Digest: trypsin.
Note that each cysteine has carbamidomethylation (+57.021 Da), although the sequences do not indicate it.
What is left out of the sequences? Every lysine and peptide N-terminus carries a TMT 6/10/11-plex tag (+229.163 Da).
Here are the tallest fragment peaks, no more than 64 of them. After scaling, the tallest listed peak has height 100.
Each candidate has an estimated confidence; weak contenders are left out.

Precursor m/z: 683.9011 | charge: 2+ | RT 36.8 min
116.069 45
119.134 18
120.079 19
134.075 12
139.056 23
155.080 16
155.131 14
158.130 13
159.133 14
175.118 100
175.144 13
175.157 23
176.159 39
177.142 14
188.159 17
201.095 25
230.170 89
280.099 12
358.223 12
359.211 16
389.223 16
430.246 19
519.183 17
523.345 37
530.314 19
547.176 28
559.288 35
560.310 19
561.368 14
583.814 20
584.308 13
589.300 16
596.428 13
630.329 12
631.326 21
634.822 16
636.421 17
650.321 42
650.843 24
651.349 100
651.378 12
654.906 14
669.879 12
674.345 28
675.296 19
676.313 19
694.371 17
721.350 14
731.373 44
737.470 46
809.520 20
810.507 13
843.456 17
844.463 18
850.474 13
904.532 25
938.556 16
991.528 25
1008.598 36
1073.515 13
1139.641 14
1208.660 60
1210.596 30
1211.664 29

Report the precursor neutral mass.
1365.788 Da, where the mass equals 2 times (m/z − 1.00728).

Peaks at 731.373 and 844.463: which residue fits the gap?
The peaks are 113.090 apart, matching leucine or isoleucine (L/I) with residue mass 113.084.

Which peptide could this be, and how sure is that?
EAEATLFK (secure, 99%)

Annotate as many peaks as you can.
tag ion	230.170
y4+	737.470
b5+	731.373
y2+	523.345
y7+	1008.598
b3+	559.288
b7+	991.528
b2+	430.246
immonium F	120.079
b6+	844.463
y3+	636.421
b1+	359.211
b4+	630.329

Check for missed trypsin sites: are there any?
Missed sites: 0.